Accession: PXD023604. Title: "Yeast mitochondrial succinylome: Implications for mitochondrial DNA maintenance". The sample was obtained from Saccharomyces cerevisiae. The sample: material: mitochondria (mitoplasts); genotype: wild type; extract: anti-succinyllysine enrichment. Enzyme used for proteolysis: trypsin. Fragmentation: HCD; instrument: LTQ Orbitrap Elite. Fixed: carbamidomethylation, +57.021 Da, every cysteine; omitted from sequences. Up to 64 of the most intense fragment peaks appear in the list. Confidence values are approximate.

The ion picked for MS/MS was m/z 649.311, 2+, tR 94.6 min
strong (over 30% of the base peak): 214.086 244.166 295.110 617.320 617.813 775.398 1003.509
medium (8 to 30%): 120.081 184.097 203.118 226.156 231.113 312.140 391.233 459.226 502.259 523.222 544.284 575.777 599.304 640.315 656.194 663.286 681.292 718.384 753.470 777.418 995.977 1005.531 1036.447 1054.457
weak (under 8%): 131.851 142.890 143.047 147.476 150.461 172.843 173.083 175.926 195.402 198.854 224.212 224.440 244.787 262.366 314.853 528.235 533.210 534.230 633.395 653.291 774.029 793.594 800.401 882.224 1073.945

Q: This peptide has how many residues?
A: It contains 10 residues.

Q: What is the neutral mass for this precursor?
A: It comes to 1296.607 Da, via (m/z − 1.00728) × 2.

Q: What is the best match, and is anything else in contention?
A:
* FM(+15.99)K(+100.02)GTPEFPK: good

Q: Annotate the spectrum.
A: 120.081 imm. F; 226.156 y2-H2O; 231.113 b2-CH4SO; 244.166 y2; 295.110 b2; 391.233 y3; 459.226 b3-CH4SO; 502.259 y8^2+; 523.222 b3; 575.777 y9^2+; 663.286 b5-H2O; 681.292 b5; 718.384 y6; 775.398 y7; 1003.509 y8; 1036.447 b8-H2O; 1054.457 b8

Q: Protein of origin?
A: Monothiol glutaredoxin-5, mitochondrial (GRX5, Q02784), residues 50 to 59.

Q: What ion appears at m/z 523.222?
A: m/z 523.222, ion b3, the first 3 residues (FMK), charge 1+.